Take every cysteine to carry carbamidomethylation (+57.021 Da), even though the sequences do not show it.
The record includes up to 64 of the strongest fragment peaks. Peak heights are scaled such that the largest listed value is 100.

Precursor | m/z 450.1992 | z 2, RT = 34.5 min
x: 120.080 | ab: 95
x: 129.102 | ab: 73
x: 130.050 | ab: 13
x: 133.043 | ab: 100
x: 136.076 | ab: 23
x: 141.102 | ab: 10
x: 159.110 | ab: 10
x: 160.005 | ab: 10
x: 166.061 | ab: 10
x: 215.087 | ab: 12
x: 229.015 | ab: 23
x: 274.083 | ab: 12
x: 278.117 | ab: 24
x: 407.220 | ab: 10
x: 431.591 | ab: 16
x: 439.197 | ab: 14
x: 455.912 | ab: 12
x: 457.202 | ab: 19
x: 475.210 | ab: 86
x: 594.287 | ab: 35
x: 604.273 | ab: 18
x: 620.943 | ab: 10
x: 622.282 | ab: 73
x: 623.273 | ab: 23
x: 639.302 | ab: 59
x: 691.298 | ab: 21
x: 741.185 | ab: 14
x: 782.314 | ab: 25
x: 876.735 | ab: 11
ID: KGSSDFCV (confidence 85%)
Modifications: only the fixed ones; Calculated monoisotopic mass: 898.3855 Da; Precursor error: -1.8 ppm; Backbone bonds with an ion: 3 of 7; Organism: Homo sapiens; Residues the ladder does not order: K1-D5
Interpreted peaks: 133.04 (C(cam) immonium) | 120.08 (F immonium) | 475.21 (b5) | 622.28 (b6) | 594.29 (a6) | 782.31 (b7) | 278.12 (y2) | 457.20 (b5-H2O) | 604.27 (b6-H2O)

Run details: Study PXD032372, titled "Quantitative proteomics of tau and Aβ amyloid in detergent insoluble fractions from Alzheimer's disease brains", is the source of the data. Sample organism: Homo sapiens. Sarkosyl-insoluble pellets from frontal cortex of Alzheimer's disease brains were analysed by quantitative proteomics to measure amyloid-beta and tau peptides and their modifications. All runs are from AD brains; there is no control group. Experimental condition: material: frontal cortex; clinical group: Alzheimer's disease. Proteins were proteolysed with Lys-N. Instrument = Orbitrap Eclipse; fragmentation = HCD.